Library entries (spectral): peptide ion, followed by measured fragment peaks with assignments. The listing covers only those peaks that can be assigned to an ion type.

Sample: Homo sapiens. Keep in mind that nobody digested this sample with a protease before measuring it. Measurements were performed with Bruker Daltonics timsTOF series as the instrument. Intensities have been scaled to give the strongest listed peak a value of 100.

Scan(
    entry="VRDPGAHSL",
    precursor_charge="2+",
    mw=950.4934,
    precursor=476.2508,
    ions={239.15: (1, "b_2-NH3"), 338.17: (3, "y_3-H2O"), 353.19: (18, "b_3-H2O"), 356.19: (10, "y_3"), 358.18: (1, "b_7-H2O++"), 363.17: (5, "int. PGAH"), 371.20: (28, "b_3"), 450.21: (3, "int. PGAHS"), 497.27: (4, "a_5"), 508.25: (2, "b_5-NH3"), 525.27: (12, "b_5"), 563.29: (7, "y_6-H2O"), 568.32: (47, "a_6"), 579.28: (2, "b_6-NH3"), 581.30: (24, "y_6"), 596.31: (100, "b_6"), 678.32: (2, "y_7-H2O"), 705.37: (9, "a_7"), 715.36: (1, "b_7-H2O"), 733.37: (34, "b_7"), 802.39: (6, "b_8-H2O"), 803.37: (1, "b_8-NH3"), 820.41: (22, "b_8"), 821.43: (2, "b_8 iso1"), 835.40: (1, "y_8-NH3"), 852.42: (2, "y_8"), 951.49: (56, "precursor")}
)
Conf.: 99%

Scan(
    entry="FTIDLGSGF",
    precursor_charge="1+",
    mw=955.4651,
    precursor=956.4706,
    ions={249.12: (7, "b_2"), 286.13: (6, "int. DLG"), 310.13: (8, "y_3"), 312.15: (6, "int. TID-H2O"), 330.16: (14, "int. TID"), 349.15: (14, "y_4-H2O"), 362.20: (3, "b_3"), 367.16: (7, "y_4"), 373.17: (11, "int. DLGS"), 399.22: (4, "int. IDLG"), 443.25: (11, "int. TIDL"), 459.22: (33, "b_4-H2O"), 462.23: (10, "y_5-H2O"), 477.23: (100, "b_4"), 480.24: (24, "y_5"), 562.32: (39, "a_5"), 572.30: (27, "b_5-H2O"), 577.26: (13, "y_6-H2O"), 590.31: (26, "b_5"), 595.27: (29, "y_6"), 629.32: (19, "b_6-H2O"), 647.34: (18, "b_6"), 690.34: (11, "y_7-H2O"), 706.37: (7, "a_7"), 708.35: (17, "y_7"), 716.36: (18, "b_7-H2O"), 734.37: (16, "b_7"), 773.38: (9, "b_8-H2O"), 791.39: (15, "b_8"), 938.46: (25, "precursor-H2O")}
)
Conf.: 99%

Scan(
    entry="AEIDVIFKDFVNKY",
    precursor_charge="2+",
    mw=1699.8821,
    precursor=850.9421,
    ions={310.17: (3, "y_2"), 424.21: (3, "y_3"), 429.20: (5, "b_4"), 500.27: (4, "a_5"), 528.26: (9, "b_5"), 538.26: (2, "int. FKDF"), 613.36: (1, "a_6"), 641.35: (6, "b_6"), 670.34: (2, "y_5"), 750.90: (3, "y_12++"), 751.40: (8, "b_13-H2O++"), 785.38: (4, "y_6"), 788.38: (2, "b_7"), 841.95: (2, "precursor-H2O++"), 913.45: (5, "y_7"), 1031.54: (3, "b_9"), 1043.51: (1, "y_8-NH3"), 1060.54: (6, "y_8"), 1155.60: (1, "y_9-H2O"), 1173.61: (5, "y_9"), 1272.67: (4, "y_10"), 1277.68: (5, "b_11"), 1387.72: (2, "y_11"), 1700.88: (100, "precursor")}
)
Conf.: 99%